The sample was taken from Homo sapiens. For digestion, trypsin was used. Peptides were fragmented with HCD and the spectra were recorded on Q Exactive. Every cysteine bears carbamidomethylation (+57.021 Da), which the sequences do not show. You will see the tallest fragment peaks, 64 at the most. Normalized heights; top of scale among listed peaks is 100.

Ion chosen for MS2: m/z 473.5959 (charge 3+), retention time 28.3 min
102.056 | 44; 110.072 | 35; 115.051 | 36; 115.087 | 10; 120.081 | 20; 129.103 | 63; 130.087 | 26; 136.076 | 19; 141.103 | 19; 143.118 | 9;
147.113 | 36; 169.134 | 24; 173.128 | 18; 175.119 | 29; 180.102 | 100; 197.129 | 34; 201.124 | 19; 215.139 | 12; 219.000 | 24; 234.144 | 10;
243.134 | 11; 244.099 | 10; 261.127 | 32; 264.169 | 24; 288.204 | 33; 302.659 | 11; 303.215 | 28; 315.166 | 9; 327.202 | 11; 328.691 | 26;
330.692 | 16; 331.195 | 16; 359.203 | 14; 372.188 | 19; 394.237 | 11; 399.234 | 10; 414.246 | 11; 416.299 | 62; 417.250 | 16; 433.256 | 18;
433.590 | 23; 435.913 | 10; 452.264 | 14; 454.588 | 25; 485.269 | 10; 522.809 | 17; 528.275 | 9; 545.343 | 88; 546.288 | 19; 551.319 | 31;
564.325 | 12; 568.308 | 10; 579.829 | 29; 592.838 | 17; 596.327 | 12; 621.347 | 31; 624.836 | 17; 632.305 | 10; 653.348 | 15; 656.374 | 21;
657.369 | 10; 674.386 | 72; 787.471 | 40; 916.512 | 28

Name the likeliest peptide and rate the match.
LM(+15.99)K(+114.04)ELEEIRK
Match probability: 99%
Other possibilities: none found

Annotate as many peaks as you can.
imm. E	102.056
y1-18	129.103
y1-17	130.087
y1	147.113
b2-64	197.129
b3-18^2	243.134
b2	261.127
y4-18^2	264.169
y2	303.215
y5-18^2	328.691
y6^2	394.237
internal EIR	399.234
y3	416.299
parent-64^3	452.264
internal K(+114.04)EL	485.269
internal EEIR	528.275
y4	545.343
b4-64	568.308
y8^2	579.829
y9-64^2	621.347
b4	632.305
y9^2	653.348
y5-18	656.374
y5	674.386
y6	787.471
y7	916.512

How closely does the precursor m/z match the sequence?
The theoretical value, m/z 473.5939, yields a relative error of +4.2 ppm.

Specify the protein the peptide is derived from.
Ubiquitin-conjugating enzyme E2 L3 (UBE2L3, P68036), residues 7 to 16 (not unique: other genes encoding it, 1).